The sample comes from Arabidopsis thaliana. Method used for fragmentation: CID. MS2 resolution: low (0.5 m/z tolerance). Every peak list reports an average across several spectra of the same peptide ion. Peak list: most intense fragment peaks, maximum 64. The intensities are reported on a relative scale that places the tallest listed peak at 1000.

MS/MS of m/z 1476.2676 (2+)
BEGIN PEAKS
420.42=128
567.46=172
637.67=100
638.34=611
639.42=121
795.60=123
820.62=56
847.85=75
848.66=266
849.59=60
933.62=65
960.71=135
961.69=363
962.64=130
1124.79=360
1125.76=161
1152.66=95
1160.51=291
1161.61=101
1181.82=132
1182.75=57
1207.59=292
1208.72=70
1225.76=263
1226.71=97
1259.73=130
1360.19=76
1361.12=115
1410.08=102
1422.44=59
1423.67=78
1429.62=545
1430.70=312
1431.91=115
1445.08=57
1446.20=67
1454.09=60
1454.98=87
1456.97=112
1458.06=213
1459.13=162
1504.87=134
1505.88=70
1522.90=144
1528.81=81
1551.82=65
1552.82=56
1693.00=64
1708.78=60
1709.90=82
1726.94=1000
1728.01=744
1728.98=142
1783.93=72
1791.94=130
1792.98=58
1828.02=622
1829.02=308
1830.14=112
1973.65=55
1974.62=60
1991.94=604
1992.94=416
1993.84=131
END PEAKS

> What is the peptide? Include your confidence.
[+304.2054]-DFAPIIYTPTVGLVC[+57.0215]QNYSGLYR (very high)

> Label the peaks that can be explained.
- 1726.94: y_15
- 1728.01: y_15+i
- 1828.02: y_16
- 638.34: b_3
- 1429.62: y_12
- 961.69: b_6
- 1124.79: b_7
- 1430.70: y_12+i
- 1829.02: y_16+i
- 1207.59: b_8-18
- 1160.51: y_9
- 848.66: b_5
- 1225.76: b_8
- 567.46: b_2
- 1125.76: b_7+i
- 1522.90: b_11
- 1504.87: b_11-18
- 1259.73: y_10
- 962.64: b_6+i
- 1791.94: b_14
- 420.42: b_1
- 639.42: b_3+i
- 1161.61: y_9+i
- 1226.71: b_8+i
- 1709.90: y_15-17
- 1528.81: y_13
- 1423.67: b_10
- 1208.72: b_8-18+i
- 1505.88: b_11-18+i
- 933.62: a_6
- 1551.82: a_12
- 1693.00: b_13
- 1708.78: y_15-18
- 849.59: b_5+i
- 1792.98: b_14+i
- 820.62: a_5

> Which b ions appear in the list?
b1, b2, b3, b5, b6, b7, b8, b10, b11, b13 and b14.

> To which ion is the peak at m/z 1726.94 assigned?
The peak at m/z 1726.94 is assigned to y_15, which represents the last 15 residues (PTVGLVCQNYSGLYR), charge 1+.

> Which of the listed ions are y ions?
y9, y10, y12, y13, y15 and y16.

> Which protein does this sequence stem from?
NAD-dependent malic enzyme 2, mitochondrial (NAD-ME2, Q8L7K9), residues 130 to 152.